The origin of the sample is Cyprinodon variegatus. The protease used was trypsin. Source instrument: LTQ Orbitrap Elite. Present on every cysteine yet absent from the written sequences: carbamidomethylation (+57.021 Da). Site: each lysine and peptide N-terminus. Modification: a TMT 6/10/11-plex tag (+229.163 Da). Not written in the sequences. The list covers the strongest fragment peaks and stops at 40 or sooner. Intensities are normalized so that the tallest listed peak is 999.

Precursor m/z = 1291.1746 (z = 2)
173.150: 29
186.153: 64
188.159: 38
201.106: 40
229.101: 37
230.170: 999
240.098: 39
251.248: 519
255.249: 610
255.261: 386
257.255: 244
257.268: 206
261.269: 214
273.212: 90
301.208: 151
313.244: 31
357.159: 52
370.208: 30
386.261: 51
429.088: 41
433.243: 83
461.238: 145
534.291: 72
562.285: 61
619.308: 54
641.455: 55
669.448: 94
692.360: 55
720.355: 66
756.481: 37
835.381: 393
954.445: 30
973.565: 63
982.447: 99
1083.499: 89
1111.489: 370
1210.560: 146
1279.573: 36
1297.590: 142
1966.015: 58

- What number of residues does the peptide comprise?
  Its length is 19 residues.

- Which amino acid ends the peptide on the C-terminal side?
  Leucine or isoleucine, i.e. L/I.

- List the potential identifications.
  ACTGTDFEVSPTLKPMQQI - confident, 99%

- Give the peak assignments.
  973.565: y6+; 301.208: b1+; 461.238: b2+; 562.285: b3+; 619.308: b4+; 720.355: b5+; 835.381: b6+; 982.447: b7+; 1111.489: b8+; 1210.560: b9+; 1297.590: b10+; 1966.015: b14+; 370.208: y3-H2O+; 1279.573: b10-H2O+; 273.212: a1+; 433.243: a2+; 534.291: a3+; 692.360: a5+; 1083.499: a8+; 357.159: internal-PMQ; 669.448: internal-PTLK; 230.170: cleaved tag